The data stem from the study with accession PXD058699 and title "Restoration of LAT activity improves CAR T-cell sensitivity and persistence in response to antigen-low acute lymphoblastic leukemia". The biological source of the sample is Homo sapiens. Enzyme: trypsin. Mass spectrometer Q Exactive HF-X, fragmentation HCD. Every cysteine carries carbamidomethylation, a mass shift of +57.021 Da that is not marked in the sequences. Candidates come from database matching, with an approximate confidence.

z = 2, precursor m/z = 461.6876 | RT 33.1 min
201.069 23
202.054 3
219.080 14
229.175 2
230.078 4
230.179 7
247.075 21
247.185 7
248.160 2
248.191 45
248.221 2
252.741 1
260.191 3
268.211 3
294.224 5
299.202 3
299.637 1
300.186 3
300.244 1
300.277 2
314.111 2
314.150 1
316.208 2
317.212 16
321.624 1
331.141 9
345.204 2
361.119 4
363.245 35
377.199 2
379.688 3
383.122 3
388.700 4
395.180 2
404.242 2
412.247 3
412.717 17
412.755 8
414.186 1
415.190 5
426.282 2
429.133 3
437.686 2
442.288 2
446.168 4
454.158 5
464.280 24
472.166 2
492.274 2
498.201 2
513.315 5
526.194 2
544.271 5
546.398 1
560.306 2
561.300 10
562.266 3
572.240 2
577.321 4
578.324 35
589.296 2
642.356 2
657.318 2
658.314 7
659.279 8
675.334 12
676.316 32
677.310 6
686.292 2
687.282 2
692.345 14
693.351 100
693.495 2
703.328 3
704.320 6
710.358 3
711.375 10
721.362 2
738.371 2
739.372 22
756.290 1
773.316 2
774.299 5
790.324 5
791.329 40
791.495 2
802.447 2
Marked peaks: a(2) = 219.080, int. DN = 230.078, y(2)-H2O = 230.179, b(2) = 247.075, y(2) = 248.191, y(3)-H3PO4 = 317.212, b(3) = 361.119, y(3) = 415.190, y(4)-H3PO4 = 464.280, y(5)-H3PO4 = 578.324, y(5)-NH3 = 659.279, y(6)-H3PO4 = 693.351, y(6)-H2O = 773.316, y(6)-NH3 = 774.299, y(6) = 791.329
Top candidate: MDNFS(+79.97)PK(+4.03)
Match confidence: high
Modifications: phosphorylation on S5 and a SILAC label on K7 | Theoretical neutral mass: 921.3605 Da | Precursor mass error: +0.1 ppm | Explained intensity: 48% | Backbone bonds with an ion: 5 of 6 | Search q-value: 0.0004 | Protein match: E3 ubiquitin-protein ligase Topors (TOPORS, Q9NS56) | Order taken from the database: P6-K7